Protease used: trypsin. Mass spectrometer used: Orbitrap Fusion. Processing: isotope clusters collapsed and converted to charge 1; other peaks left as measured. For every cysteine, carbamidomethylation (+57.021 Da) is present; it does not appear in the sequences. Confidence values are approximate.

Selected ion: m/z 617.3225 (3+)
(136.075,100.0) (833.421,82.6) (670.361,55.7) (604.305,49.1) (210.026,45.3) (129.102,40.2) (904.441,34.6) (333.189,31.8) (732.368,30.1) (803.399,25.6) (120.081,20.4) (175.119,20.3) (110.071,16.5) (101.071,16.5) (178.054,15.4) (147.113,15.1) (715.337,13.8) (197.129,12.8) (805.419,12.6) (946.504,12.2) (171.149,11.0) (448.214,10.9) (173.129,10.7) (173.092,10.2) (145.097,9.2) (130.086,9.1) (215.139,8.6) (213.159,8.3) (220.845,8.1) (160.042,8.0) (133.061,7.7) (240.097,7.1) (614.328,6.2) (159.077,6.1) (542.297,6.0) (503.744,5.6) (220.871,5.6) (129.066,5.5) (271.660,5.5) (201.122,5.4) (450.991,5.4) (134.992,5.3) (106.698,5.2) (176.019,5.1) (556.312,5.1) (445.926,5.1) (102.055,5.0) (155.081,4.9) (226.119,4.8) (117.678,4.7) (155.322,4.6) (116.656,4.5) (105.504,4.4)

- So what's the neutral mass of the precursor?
  The neutral mass is 1848.946 Da, from (m/z − 1.00728) × 3.

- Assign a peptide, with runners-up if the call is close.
  RAQSVAGYLTAQGVDGTR
Confidence in the match: 99%
Other contenders: none close

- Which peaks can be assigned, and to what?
  101.071 = Q immonium; 129.066 = int(AG); 136.075 = Y immonium; 145.097 = int(TA-CO); 155.081 = int(TA-H2O); 159.077 = int(GT); 173.092 = int(TA); 175.119 = y1; 197.129 = int(LT-H2O); 215.139 = int(LT); 271.660 = b5²⁺; 333.189 = y3; 448.214 = y4; 542.297 = b5; 604.305 = y6; 670.361 = b7; 715.337 = y7-NH3; 732.368 = y7; 803.399 = y8; 833.421 = b8; 904.441 = y9; 946.504 = b9

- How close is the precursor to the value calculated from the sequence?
  A theoretical m/z of 617.3220 puts the error at +0.8 ppm.

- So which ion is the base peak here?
  m/z 136.075 = Y immonium; the immonium ion of tyrosine.

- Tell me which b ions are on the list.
  b5, b7, b8 and b9.

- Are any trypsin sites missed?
  Yes; the enzyme missed 1, after R1.